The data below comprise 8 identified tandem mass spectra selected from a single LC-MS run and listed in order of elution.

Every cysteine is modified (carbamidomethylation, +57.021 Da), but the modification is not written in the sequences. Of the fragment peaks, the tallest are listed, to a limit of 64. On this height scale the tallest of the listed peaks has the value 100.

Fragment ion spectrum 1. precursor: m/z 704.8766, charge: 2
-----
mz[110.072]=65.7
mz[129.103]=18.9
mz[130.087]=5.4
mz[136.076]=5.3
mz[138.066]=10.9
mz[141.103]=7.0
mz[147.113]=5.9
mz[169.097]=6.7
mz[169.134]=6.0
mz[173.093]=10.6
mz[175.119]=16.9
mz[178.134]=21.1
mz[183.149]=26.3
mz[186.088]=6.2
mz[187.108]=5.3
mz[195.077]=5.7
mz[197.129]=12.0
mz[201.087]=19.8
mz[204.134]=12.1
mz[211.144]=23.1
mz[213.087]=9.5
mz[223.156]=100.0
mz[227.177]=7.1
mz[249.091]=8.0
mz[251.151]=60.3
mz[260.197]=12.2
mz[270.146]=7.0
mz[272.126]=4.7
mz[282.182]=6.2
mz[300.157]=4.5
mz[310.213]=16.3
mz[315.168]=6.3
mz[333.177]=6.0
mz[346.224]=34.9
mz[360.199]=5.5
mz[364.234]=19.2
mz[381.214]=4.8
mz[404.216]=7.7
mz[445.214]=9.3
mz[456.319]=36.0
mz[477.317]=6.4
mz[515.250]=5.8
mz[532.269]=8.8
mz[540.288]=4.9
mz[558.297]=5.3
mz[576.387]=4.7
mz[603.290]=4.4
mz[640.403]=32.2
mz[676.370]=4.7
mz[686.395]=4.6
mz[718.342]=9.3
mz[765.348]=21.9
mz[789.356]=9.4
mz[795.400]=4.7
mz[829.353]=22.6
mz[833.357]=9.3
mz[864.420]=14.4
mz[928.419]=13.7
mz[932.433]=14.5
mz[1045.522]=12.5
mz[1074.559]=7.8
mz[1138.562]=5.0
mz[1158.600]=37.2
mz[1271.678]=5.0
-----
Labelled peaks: 147.113 (y1 +K), 204.134 (y2 +G), 333.177 (y3 +E), 404.216 (y4 +A), 532.269 (y5 +Q), 718.342 (y7 +AD), 833.357 (y8 +D), 932.433 (y9 +V), 1045.522 (y10 +I), 1158.600 (y11 +L), 1271.678 (y12 +I), 251.151 (b2 +HI), 364.234 (b3 +L), 477.317 (b4 +I), 576.387 (b5 +V), 129.103 (y1-H2O), 130.087 (y1-NH3), 187.108 (y2-NH3), 315.168 (y3-H2O), 515.250 (y5-NH3), 346.224 (b3-H2O), 223.156 (a2), 227.177 (internal IL), 110.072 (imm H)
Top candidate: HILIVDADQAEGK
Assignment confidence: high, 99%
Elemental formula: C61H101N17O21
Theoretical neutral mass: 1407.7358 Da
Precursor mass error: +2.0 ppm
Backbone bonds with an ion: 11 of 12
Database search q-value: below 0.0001
Taxon: Streptomyces peucetius
Neutral mass: 1407.739 Da
Residues whose order the peaks leave open: A7-D8
Apparently also in the isolation window: AEAPLVGTGM(+15.99)EYR, charge 2, m/z 705.34; its peaks: 175.119 (y1), 201.087 (b2), 272.126 (b3), 829.353 (y7), 928.419 (y8), 1138.562 (y10)

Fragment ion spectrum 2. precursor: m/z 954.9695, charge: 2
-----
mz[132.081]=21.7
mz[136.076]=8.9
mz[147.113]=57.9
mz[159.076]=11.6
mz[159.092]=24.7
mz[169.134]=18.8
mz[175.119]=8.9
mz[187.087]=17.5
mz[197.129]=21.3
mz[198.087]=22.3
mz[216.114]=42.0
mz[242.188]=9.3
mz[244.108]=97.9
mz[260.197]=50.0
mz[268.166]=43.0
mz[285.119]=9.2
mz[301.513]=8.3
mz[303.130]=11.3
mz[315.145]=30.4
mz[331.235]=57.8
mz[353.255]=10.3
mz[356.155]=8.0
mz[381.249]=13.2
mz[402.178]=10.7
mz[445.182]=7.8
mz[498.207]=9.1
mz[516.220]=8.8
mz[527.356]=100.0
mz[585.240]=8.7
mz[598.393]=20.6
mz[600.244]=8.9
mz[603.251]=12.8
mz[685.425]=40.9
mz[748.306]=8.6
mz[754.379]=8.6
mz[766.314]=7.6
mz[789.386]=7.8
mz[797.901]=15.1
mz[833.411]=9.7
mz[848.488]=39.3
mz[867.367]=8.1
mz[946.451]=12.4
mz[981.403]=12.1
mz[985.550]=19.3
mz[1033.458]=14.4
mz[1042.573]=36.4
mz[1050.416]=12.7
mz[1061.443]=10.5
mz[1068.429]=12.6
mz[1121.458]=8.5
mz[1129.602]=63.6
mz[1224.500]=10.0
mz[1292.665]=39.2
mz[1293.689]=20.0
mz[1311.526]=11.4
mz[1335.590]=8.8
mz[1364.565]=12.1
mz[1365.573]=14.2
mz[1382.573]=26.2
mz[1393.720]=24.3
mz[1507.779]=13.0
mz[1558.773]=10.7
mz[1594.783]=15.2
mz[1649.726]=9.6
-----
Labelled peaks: 147.113 (y1 +K), 260.197 (y2 +L), 331.235 (y3 +A), 527.356 (y5 +PV), 598.393 (y6 +A), 685.425 (y7 +S), 848.488 (y8 +Y), 985.550 (y9 +H), 1042.573 (y10 +G), 1129.602 (y11 +S), 1292.665 (y12 +Y), 1393.720 (y13 +T), 754.379 (y14(2+) +N), 1594.783 (y15 +S), 797.901 (y15(2+)), 833.411 (y16(2+) +A), 244.108 (b2 +GW), 315.145 (b3 +A), 402.178 (b4 +S), 516.220 (b5 +N), 867.367 (b8 +TYS), 1061.443 (b10 +GH), 1224.500 (b11 +Y), 1311.526 (b12 +S), 1382.573 (b13 +A), 1649.726 (b16 +PVA), 242.188 (y2-H2O), 789.386 (y15-NH3(2+)), 498.207 (b5-H2O), 600.244 (b6-NH3), 1364.565 (b13-H2O), 216.114 (a2), 946.451 (precursor-NH3(2+)), 159.076 (internal AS), 169.134 (internal PV-CO), 197.129 (internal PV), 268.166 (internal APV), 285.119 (internal SNT-H2O), 303.130 (internal SNT), 381.249 (internal PVAL), 445.182 (internal YSGH), 136.076 (imm Y), 159.092 (imm W), 1365.573 (b13-H2O isotope)
Top candidate: GWASNTYSGHYSAPVALK
Assignment confidence: high, 99%
Elemental formula: C87H125N23O26
Theoretical neutral mass: 1907.9166 Da
Precursor mass error: +4.1 ppm
Backbone bonds with an ion: 15 of 17
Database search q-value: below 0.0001
Neutral mass: 1907.924 Da
Residues whose order the peaks leave open: G1-W2, P14-V15

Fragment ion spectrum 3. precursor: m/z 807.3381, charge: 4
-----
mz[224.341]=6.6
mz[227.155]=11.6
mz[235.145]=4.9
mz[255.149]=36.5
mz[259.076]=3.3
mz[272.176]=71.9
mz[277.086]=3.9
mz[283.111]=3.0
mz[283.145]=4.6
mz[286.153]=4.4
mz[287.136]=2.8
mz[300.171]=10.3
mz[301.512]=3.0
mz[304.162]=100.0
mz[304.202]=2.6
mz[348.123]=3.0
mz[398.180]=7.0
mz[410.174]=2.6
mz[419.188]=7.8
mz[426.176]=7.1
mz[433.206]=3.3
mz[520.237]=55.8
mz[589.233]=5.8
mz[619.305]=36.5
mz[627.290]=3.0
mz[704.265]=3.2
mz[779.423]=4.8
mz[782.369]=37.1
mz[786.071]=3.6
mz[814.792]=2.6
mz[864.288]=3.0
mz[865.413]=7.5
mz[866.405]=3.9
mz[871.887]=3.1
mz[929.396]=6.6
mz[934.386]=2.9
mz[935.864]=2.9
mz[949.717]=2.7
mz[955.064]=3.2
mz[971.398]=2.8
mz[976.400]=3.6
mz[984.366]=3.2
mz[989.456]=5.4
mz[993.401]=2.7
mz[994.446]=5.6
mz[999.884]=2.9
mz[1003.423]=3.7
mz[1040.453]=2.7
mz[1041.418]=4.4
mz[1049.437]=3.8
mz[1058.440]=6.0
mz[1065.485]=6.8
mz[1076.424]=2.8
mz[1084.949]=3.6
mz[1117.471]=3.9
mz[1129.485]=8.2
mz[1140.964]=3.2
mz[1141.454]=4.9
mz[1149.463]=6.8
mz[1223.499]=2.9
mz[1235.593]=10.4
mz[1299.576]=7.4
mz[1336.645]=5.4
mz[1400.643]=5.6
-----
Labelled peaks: 304.162 (y2 +ER), 419.188 (y3 +D), 520.237 (y4 +T), 619.305 (y5 +V), 782.369 (y6 +Y), 929.396 (y7 +M(+15.99)), 1058.440 (y8 +E), 1129.485 (y9 +A), 1299.576 (y11 +GL), 1400.643 (y12 +T), 976.400 (y24(3+)), 300.171 (b2 +WI), 1003.423 (b8), 1049.437 (b17(2+)), 1084.949 (b18(2+) +A), 1149.463 (b19(2+) +E), 286.153 (y2-H2O), 287.136 (y2-NH3), 994.446 (y8-CH4SO), 1040.453 (y8-H2O), 1041.418 (y8-NH3), 1065.485 (y9-CH4SO), 1235.593 (y11-CH4SO), 1336.645 (y12-CH4SO), 984.366 (b16-NH3(2+)), 1076.424 (b18-NH3(2+)), 1140.964 (b19-NH3(2+)), 272.176 (a2), 259.076 (internal EM(+15.99)-H2O), 277.086 (internal EM(+15.99)), 348.123 (internal AEM(+15.99)), 410.174 (internal M(+15.99)YV), 426.176 (internal SSNH)
Top candidate: WISSNHYDCSYEM(+15.99)HTGLAEM(+15.99)YVTDER
Assignment confidence: fairly high, 90%
Elemental formula: C137H196N36O49S3
Theoretical neutral mass: 3225.3114 Da
Precursor mass error: +3.7 ppm
Backbone bonds with an ion: 12 of 25
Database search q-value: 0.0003
Neutral mass: 3225.323 Da
Residues whose order the peaks leave open: W1-I2, S3-D8, C9-H14, G16-L17, E25-R26

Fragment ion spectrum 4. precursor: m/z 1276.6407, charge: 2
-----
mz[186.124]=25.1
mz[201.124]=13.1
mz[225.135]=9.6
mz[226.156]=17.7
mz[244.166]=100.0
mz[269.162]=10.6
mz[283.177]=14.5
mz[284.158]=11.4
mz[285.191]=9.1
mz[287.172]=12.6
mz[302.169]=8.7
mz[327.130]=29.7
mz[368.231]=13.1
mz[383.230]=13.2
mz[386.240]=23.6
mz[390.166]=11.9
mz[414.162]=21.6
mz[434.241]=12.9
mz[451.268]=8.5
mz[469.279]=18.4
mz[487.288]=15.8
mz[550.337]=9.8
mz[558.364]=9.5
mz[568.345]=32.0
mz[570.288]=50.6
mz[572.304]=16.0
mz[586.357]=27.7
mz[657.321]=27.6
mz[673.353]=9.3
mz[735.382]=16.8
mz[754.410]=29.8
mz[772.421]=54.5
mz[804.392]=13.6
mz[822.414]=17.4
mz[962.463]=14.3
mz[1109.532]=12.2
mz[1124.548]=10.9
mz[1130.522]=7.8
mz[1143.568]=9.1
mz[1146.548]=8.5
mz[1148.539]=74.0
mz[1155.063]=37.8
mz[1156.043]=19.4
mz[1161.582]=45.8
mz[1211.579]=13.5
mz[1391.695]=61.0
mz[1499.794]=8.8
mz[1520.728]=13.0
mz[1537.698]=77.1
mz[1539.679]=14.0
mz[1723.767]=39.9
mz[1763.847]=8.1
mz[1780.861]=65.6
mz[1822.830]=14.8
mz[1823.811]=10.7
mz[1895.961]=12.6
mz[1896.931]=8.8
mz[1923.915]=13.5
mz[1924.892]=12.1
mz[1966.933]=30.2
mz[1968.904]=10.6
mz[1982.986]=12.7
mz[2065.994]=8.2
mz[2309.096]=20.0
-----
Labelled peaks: 244.166 (y2 +PK), 570.288 (y5 +PND), 657.321 (y6 +S), 804.392 (y7 +F), 962.463 (y9 +SA), 1109.532 (y10 +F), 1391.695 (y13 +PGK), 1520.728 (y14 +E), 1780.861 (y16 +PY), 1966.933 (y18 +GE), 2065.994 (y19 +V), 186.124 (b2 +GK), 287.172 (b3 +T), 386.240 (b4 +V), 487.288 (b5 +T), 586.357 (b6 +V), 772.421 (b8 +GE), 1161.582 (b11 +PYE), 1895.961 (b18), 1982.986 (b19 +S), 2309.096 (b22 +PND), 1155.063 (b22(2+)), 226.156 (y2-H2O), 1763.847 (y16-NH3), 1124.548 (y21-H2O(2+)), 269.162 (b3-H2O), 368.231 (b4-H2O), 469.279 (b5-H2O), 568.345 (b6-H2O), 754.410 (b8-H2O), 1143.568 (b11-H2O), 1146.548 (b22-NH3(2+)), 558.364 (a6), 201.124 (internal TV), 283.177 (internal PGK), 284.158 (internal TVT-H2O), 302.169 (internal TVT), 327.130 (internal PND), 390.166 (internal EPY), 414.162 (internal SPND), 434.241 (internal KFSA)
Top candidate: GKTVTVGEPYEPGKFSAFSPNDPK
Assignment confidence: high, 99%
Elemental formula: C116H174N28O37
Theoretical neutral mass: 2551.2595 Da
Precursor mass error: +2.9 ppm
Backbone bonds with an ion: 14 of 23
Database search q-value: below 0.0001
Neutral mass: 2551.267 Da
Residues whose order the peaks leave open: G1-K2, G7-E8, P9-Y10, P12-K14, S16-A17, P20-D22, P23-K24

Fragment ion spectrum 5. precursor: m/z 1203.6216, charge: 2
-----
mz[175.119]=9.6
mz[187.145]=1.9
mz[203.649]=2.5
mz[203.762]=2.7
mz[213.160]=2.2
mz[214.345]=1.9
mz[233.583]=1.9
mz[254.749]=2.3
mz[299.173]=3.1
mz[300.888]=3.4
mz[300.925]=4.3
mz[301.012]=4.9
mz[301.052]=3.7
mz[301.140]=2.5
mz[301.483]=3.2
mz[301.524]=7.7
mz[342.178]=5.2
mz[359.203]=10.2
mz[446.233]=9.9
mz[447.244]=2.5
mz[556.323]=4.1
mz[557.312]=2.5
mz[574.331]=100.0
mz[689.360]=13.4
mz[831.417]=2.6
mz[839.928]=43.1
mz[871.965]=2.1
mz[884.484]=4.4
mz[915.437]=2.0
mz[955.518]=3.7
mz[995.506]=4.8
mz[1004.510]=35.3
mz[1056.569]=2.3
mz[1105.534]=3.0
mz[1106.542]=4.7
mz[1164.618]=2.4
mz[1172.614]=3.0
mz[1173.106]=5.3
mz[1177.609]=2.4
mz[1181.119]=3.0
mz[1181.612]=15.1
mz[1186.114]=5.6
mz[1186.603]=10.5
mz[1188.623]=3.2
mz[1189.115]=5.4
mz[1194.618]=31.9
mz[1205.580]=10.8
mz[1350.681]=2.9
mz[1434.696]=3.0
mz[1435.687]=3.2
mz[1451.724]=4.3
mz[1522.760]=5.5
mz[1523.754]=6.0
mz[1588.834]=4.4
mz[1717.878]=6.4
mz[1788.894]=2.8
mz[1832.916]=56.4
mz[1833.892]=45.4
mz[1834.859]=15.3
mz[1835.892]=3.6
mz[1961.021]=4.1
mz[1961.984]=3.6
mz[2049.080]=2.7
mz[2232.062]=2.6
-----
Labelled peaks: 175.119 (y1 +R), 359.203 (y3 +PS), 446.233 (y4 +S), 574.331 (y5 +K), 689.360 (y6 +D), 1350.681 (y12), 1451.724 (y13 +T), 1522.760 (y14 +A), 839.928 (y15(2+) +R), 1004.510 (y18(2+) +TLD), 213.160 (b2 +VL), 884.484 (b8), 955.518 (b9 +A), 1056.569 (b10 +T), 1588.834 (b15), 1717.878 (b16 +E), 1832.916 (b17 +D), 1961.021 (b18 +K), 342.178 (y3-NH3), 556.323 (y5-H2O), 557.312 (y5-NH3), 1434.696 (y13-NH3), 831.417 (y15-NH3(2+)), 995.506 (y18-H2O(2+)), 1194.618 (precursor-H2O(2+)), 1523.754 (y14 isotope)
Top candidate: VLADTLDRATGTFLNEDKSPSR
Assignment confidence: high, 99%
Elemental formula: C102H168N30O37
Theoretical neutral mass: 2405.2187 Da
Precursor mass error: +4.1 ppm
Backbone bonds with an ion: 12 of 21
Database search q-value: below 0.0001
Neutral mass: 2405.229 Da
Residues whose order the peaks leave open: V1-L2, A3-D4, T5-D7, G11-N15, P20-S21

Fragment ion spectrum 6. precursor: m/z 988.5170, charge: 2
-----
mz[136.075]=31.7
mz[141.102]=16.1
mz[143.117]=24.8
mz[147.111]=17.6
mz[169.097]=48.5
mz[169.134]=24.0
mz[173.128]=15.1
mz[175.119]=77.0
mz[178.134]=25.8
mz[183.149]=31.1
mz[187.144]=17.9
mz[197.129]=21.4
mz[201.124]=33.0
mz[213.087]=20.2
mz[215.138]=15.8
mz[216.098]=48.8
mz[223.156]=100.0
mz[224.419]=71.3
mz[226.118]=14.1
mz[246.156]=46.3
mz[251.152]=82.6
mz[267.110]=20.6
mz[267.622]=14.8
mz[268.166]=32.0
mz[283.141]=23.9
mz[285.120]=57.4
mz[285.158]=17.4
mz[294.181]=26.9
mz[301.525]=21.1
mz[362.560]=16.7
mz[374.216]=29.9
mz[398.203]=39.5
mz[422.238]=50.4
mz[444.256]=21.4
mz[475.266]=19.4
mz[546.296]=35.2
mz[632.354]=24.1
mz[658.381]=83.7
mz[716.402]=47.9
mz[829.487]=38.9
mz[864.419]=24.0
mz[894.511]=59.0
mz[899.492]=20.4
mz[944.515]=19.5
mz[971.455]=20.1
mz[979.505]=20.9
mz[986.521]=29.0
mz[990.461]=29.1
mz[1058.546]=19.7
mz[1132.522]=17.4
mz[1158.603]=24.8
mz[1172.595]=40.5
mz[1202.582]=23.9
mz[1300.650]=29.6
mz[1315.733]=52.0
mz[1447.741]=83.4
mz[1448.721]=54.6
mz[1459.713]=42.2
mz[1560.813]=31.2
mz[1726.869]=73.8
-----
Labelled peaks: 175.119 (y1 +R), 246.156 (y2 +A), 374.216 (y3 +Q), 475.266 (y4 +T), 546.296 (y5 +A), 716.402 (y7 +GI), 829.487 (y8 +I), 944.515 (y9 +D), 1058.546 (y10 +N), 1172.595 (y11 +N), 1300.650 (y12 +Q), 1447.741 (y13 +F), 1560.813 (y14 +L), 216.098 (b2 +NT), 285.120 (b3-H2O), 398.203 (b4-H2O), 979.505 (precursor-H2O(2+))
Top candidate: NTSLLFQNNDIGIATQAR
Assignment confidence: high, 99%
Elemental formula: C84H138N26O29
Theoretical neutral mass: 1975.0123 Da
Precursor mass error: +3.6 ppm
Backbone bonds with an ion: 14 of 17
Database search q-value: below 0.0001
Neutral mass: 1975.019 Da
Residues whose order the peaks leave open: N1-T2, S3-L4, G12-I13

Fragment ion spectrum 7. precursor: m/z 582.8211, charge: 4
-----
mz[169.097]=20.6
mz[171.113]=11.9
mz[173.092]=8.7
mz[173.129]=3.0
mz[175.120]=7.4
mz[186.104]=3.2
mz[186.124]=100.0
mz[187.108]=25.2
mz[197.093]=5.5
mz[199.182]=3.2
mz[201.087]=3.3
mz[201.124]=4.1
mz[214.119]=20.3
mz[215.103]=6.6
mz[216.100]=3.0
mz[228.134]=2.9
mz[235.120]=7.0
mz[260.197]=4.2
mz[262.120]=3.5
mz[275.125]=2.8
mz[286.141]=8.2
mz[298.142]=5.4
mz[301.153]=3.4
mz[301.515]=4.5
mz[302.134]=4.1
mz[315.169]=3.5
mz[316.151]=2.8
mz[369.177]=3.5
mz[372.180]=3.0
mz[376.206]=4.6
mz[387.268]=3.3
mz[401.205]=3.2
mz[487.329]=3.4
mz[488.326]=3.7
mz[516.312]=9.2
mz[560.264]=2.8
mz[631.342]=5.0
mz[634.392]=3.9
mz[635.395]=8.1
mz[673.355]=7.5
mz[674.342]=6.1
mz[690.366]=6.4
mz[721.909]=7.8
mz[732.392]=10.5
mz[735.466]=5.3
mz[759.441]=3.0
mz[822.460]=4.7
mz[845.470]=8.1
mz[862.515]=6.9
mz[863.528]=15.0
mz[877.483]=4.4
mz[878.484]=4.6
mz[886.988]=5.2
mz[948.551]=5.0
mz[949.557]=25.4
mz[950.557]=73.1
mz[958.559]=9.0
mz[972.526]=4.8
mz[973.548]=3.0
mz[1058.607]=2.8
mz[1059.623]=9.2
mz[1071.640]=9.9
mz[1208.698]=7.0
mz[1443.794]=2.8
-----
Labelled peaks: 175.120 (y1 +R), 387.268 (y3 +LV), 516.312 (y4 +E), 631.342 (y5 +D), 732.392 (y6 +T), 845.470 (y7 +L), 958.559 (y8 +L), 1071.640 (y9 +L), 1208.698 (y10 +H), 721.909 (y12(2+) +PH), 972.526 (y17(2+)), 171.113 (b2 +GI), 286.141 (b3 +D), 877.483 (y15-H2O(2+))
Top candidate: GIDVTAEVTPHHLLLTDELVR
Assignment confidence: high, 99%
Elemental formula: C103H170N28O33
Theoretical neutral mass: 2327.2485 Da
Precursor mass error: +2.9 ppm
Backbone bonds with an ion: 13 of 20
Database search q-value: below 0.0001
Taxon: Streptomyces peucetius
Neutral mass: 2327.255 Da
Residues whose order the peaks leave open: G1-I2, T5-T9, P10-H11, L19-V20

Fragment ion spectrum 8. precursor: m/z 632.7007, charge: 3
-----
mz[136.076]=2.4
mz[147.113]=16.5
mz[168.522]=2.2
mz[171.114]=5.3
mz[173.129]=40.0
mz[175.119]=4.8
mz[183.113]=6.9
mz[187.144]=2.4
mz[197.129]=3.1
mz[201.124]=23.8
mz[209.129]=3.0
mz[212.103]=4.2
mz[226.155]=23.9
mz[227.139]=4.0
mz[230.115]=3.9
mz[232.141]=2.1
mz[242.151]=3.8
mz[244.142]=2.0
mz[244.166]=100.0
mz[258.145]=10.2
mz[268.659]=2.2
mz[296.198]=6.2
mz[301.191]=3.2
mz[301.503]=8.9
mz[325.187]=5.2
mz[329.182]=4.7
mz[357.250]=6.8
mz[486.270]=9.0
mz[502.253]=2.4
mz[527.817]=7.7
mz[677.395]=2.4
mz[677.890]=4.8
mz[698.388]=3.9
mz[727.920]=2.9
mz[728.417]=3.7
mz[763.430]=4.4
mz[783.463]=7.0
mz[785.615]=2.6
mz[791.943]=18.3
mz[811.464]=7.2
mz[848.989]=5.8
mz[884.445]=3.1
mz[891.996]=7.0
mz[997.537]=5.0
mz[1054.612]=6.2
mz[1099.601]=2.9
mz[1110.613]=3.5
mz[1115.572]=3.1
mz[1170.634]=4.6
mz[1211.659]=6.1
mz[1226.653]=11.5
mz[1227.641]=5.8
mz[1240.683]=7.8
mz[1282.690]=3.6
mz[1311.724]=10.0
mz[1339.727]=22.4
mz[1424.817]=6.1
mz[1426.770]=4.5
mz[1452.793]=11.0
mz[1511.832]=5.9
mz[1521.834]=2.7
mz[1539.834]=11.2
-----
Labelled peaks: 147.113 (y1 +K), 244.166 (y2 +P), 357.250 (y3 +L), 1054.612 (y9), 527.817 (y9(2+)), 677.395 (y12(2+) +IAD), 727.920 (y13(2+) +T), 763.430 (y14(2+) +A), 791.943 (y15(2+) +G), 891.996 (y17(2+) +SL), 201.124 (b2 +IS), 1240.683 (b12), 1426.770 (b14 +EG), 1539.834 (b15 +L), 226.155 (y2-H2O), 227.139 (y2-NH3), 183.113 (b2-H2O), 296.198 (b3-H2O), 1521.834 (b15-H2O), 173.129 (a2), 171.114 (internal LG), 212.103 (internal GAT-H2O), 230.115 (internal GAT), 242.151 (internal LGA), 258.145 (internal SLG), 329.182 (internal SLGA), 728.417 (y13(2+) isotope)
Top candidate: ISLGATIADLREEGLLPK
Assignment confidence: fairly high, 95%
Could also be: ISLGATVAELREEGLLPK (very low, 5%)
More than one sequence is compatible with the scan.
Elemental formula: C84H146N22O27
Theoretical neutral mass: 1895.0728 Da
Precursor mass error: +3.9 ppm
Backbone bonds with an ion: 12 of 17
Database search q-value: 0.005
Neutral mass: 1895.080 Da
Residues whose order the peaks leave open: I7-D9, L10-E12, E13-G14

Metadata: Source organism: Streptomyces peucetius subsp. caesius. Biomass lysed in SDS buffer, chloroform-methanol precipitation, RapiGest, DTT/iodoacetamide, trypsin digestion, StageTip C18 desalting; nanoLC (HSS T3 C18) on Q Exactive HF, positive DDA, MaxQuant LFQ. The digest was prepared with trypsin. Instrument used: Q Exactive HF. Fragmentation used: HCD.